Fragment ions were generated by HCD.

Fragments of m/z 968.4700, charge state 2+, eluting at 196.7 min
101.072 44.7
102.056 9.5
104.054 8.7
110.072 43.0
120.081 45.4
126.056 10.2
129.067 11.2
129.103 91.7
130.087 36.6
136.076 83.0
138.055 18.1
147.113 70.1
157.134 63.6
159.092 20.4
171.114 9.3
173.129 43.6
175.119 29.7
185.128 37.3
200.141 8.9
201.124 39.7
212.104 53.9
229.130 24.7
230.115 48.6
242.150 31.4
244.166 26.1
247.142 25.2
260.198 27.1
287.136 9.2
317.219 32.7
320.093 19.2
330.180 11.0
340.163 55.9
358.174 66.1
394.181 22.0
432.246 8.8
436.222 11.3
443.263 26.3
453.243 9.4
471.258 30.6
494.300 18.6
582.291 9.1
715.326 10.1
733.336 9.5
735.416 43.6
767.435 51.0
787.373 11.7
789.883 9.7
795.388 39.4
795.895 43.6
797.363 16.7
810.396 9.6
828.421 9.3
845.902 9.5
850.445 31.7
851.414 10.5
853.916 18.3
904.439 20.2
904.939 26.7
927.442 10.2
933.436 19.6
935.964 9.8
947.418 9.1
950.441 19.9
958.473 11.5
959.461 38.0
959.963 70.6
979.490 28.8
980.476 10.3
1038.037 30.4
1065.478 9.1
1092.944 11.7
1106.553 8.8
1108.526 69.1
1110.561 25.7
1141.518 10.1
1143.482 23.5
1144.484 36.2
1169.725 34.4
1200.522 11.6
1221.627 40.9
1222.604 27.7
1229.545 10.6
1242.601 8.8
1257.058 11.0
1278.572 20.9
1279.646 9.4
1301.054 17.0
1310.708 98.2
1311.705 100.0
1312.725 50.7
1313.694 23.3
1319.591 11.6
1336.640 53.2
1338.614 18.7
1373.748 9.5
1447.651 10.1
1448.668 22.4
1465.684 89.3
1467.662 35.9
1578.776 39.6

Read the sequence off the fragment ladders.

Neutral precursor mass: 1934.925 Da, from m/z 968.4700 at charge 2+.

y ions, from the C-terminus, starting at water plus a proton (19.018):
y1 147.113: +128.095 = K
y2 260.198: +113.085 = L/I
y3 317.219: +57.021 = G
y4 432.246: +115.027 = D
y6 735.416: +303.170 = a gap consistent with F + R
y7 850.445: +115.029 = D
y8 979.490: +129.045 = E
y9 1108.526: +129.036 = E
y10 1221.627: +113.101 = L/I
y11 1336.640: +115.013 = tentatively D
y12 1465.684: +129.044 = E
y13 1578.776: +113.092 = L/I
From the final y ion to the full peptide (MH+): 357.16 = an open gap

Series: b; read from: N-terminus; start: a proton (1.007):
b? 129.067: +128.060 = a gap consistent with Q, or A + G
b? 230.115: +101.048 = T
b? 358.174: +128.059 = Q
b? 471.258: +113.084 = L/I
b? 715.326: +244.068 = a gap consistent with D + E
b? 828.421: +113.095 = L/I

Reading, N- to C-terminus: <128.060>TQLE<115.013>LEED<303.170>DGLK (unresolved stretches are given as masses). Any L could be I.

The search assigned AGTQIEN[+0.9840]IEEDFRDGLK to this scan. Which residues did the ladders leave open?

Gap 128.060 -> AG (128.059)
Gap 115.013 -> N[+0.9840] (115.027)
Gap 303.170 -> FR (303.170)
Total: 1934.922 Da calculated, 1934.925 Da from the precursor.

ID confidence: 0.99
Peak annotations:
y1 147.113
y2 260.198
y3 317.219
y4 432.246
y6 735.416
y7 850.445
y8 979.490
y9 1108.526
y10 1221.627
y11 1336.640
y12 1465.684
y13 1578.776
y13²⁺ 789.883
y14²⁺ 853.916
y15²⁺ 904.439
b2 129.067
b3 230.115
b4 358.174
b5 471.258
b7 715.326
b8 828.421
y1-H2O 129.103
y1-NH3 130.087
y12-NH3 1448.668
b3-H2O 212.104
b4-H2O 340.163
b5-H2O 453.243
b6-H2O 582.291
b8-H2O 810.396
a2 101.072
a4 330.180
a5 443.263
parent-H2O²⁺ 959.461
parent-NH3²⁺ 959.963
int GL 171.114
int QI 242.150
int GTQ 287.136
E immonium 102.056
F immonium 120.081
y15²⁺ 13C 904.939